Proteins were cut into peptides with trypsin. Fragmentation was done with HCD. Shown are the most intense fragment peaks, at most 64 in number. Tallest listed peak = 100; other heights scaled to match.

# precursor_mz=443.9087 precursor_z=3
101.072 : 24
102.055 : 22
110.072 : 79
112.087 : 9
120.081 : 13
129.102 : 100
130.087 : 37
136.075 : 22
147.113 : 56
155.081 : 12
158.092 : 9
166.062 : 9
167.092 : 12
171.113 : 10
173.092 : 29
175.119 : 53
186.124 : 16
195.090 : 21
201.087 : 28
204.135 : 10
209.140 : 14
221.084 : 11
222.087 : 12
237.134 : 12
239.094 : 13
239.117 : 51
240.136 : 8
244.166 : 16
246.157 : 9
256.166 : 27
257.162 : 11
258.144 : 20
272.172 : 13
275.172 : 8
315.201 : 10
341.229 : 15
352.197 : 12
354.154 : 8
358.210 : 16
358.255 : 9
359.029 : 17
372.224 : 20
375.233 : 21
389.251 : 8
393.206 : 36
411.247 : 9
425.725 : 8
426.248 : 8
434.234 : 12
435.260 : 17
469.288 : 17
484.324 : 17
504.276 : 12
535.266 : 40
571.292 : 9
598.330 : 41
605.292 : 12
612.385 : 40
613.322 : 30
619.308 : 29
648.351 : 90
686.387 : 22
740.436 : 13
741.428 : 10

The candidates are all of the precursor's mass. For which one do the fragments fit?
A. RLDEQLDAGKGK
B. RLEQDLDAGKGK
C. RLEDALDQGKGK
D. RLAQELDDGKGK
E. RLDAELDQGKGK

D; RLAQELDDGKGK. Number of matched b and y ions: 3 for A, 3 for B, 3 for C, 8 for D and 3 for E.

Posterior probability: 99%
Peak assignments:
147.113 y1
204.135 y2
389.251 y4
504.276 y5
619.308 y6
341.229 b3
469.288 b4
598.330 b5
129.102 y1-18
130.087 y1-17
186.124 y2-18
315.201 y3-17
372.224 y4-17
101.072 imm. Q
102.055 imm. E
112.087 imm. R-17